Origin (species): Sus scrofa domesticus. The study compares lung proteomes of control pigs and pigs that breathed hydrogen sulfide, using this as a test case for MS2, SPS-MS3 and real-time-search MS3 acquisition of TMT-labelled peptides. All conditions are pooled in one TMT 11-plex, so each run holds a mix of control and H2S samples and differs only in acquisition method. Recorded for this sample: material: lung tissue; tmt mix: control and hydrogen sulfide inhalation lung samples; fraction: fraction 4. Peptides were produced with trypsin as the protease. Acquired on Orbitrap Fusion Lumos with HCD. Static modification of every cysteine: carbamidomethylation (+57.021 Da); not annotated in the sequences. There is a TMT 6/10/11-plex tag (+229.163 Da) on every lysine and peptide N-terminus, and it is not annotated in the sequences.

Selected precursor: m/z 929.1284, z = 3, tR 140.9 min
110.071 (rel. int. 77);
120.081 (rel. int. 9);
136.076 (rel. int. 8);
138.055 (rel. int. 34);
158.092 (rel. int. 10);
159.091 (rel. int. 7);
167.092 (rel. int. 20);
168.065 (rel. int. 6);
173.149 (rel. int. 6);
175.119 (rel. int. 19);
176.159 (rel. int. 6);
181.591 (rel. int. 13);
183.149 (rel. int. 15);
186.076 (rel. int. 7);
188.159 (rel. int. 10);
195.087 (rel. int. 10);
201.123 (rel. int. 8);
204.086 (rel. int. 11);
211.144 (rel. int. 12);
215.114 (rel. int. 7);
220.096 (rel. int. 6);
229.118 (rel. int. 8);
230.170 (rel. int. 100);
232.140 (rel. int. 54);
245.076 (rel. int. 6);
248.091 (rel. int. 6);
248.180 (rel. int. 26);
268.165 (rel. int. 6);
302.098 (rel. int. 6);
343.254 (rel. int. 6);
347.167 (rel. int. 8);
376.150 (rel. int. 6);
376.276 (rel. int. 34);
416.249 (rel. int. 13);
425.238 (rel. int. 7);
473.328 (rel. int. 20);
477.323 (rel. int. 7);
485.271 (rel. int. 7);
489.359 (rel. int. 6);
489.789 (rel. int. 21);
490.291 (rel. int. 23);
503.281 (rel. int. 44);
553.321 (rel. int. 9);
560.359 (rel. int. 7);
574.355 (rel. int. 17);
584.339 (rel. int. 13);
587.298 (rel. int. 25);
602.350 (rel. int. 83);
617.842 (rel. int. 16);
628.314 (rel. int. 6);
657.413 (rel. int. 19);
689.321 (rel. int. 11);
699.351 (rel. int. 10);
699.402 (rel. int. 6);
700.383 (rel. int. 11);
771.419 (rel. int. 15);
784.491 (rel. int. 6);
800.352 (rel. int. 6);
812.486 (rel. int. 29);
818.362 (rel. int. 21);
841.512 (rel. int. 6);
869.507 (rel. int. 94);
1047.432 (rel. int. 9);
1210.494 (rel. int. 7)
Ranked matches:
  WSVPLGHVEVIEYGGDEGVGEN[Deamidated]GR - very high, 99%
Modified residues: deamidation on N22; Chemical formula: C120[13C]4H186N31[15N]O41; Calculated mass: 2784.3558 Da; Precursor error: +2.7 ppm; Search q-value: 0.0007; Order taken from the database: H7-V8, V10-E12, G14-D16, G18-E21
Fragment matches:
| m/z | ion |
|---|---|
| 175.119 | y1 |
| 232.140 | y2 |
| 347.167 | y3 |
| 689.321 | y7 |
| 818.362 | y8 |
| 1047.432 | y11 |
| 1210.494 | y12 |
| 416.249 | b1 |
| 503.281 | b2 |
| 602.350 | b3 |
| 699.402 | b4 |
| 812.486 | b5 |
| 869.507 | b6 |
| 553.321 | b8(2+) |
| 617.842 | b9(2+) |
| 158.092 | y1-NH3 |
| 215.114 | y2-NH3 |
| 800.352 | y8-H2O |
| 485.271 | b2-H2O |
| 584.339 | b3-H2O |
| 574.355 | a3 |
| 784.491 | a5 |
| 841.512 | a6 |
| 167.092 | internal GH-CO |
| 183.149 | internal PL-CO |
| 195.087 | internal GH |
| 201.123 | internal VE-CO |
| 211.144 | internal PL |
| 229.118 | internal VE |
| 245.076 | internal DE |
| 268.165 | internal PLG |
| 302.098 | internal GDE |
| 110.071 | imm(H) |
| 136.076 | imm(Y) |
| 159.091 | imm(W) |
| 230.170 | tag ion |